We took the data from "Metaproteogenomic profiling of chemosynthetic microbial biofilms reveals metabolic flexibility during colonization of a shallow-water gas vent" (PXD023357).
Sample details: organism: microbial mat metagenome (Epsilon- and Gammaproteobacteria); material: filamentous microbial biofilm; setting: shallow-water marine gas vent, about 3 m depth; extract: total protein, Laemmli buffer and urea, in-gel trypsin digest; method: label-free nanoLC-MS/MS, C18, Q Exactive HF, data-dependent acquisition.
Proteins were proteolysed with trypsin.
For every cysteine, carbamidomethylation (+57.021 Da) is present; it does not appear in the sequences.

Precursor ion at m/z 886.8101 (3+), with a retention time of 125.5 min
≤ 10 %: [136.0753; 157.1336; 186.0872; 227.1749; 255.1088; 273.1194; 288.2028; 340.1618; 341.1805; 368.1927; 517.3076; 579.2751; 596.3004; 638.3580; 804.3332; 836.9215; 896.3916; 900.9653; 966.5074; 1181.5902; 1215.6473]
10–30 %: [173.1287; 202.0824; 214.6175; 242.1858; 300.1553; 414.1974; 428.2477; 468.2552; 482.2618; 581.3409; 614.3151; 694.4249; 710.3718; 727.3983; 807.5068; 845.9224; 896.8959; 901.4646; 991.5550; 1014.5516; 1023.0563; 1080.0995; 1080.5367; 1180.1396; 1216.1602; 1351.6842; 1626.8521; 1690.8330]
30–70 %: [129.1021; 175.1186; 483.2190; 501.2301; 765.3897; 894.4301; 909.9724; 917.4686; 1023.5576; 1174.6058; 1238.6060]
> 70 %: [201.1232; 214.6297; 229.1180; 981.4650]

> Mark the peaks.
175.1186 → y1 +R
288.2028 → y2 +I
517.3076 → y4 +QT
765.3897 → y6 +TM[Oxidation]
894.4301 → y7 +E
981.4650 → y8 +S
1080.5367 → y9 +V
1181.5902 → y10 +T
1238.6060 → y11 +G
1351.6842 → y12 +I
1690.8330 → y15 +PNQ
845.9224 → y15(2+)
909.9724 → y16(2+) +K
966.5074 → y17(2+) +I
1023.0563 → y18(2+) +L
1180.1396 → y21(2+) +NSI
1215.6473 → y22(2+) +A
229.1180 → b2 +DI
300.1553 → b3 +A
414.1974 → b4 +N
501.2301 → b5 +S
614.3151 → b6 +I
727.3983 → b7 +L
917.4686 → y8-CH4SO
1174.6058 → y11-CH4SO
1626.8521 → y15-CH4SO
836.9215 → y15-H2O(2+)
900.9653 → y16-H2O(2+)
901.4646 → y16-NH3(2+)
1014.5516 → y18-NH3(2+)
483.2190 → b5-H2O
596.3004 → b6-H2O
710.3718 → b7-NH3
581.3409 → b11-H2O(2+)
201.1232 → a2
186.0872 → int. AN
202.0824 → int. NS
227.1749 → int. IL
242.1858 → int. IK
255.1088 → int. ANS-H2O
273.1194 → int. ANS
340.1618 → int. PNQ
428.2477 → int. NSIL
468.2552 → int. KPNQ
1023.5576 → y18(2+) 13C

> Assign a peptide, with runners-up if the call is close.
DIANSILIKPNQIGTVSETM[Oxidation]QTIR
Chance of being right: 0.99
Other possibilities: none

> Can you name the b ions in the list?
b2, b3, b4, b5, b6 and b7.

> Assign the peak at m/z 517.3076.
The identity of the m/z 517.3076 peak is y4: the last 4 residues (QTIR), charge 1+.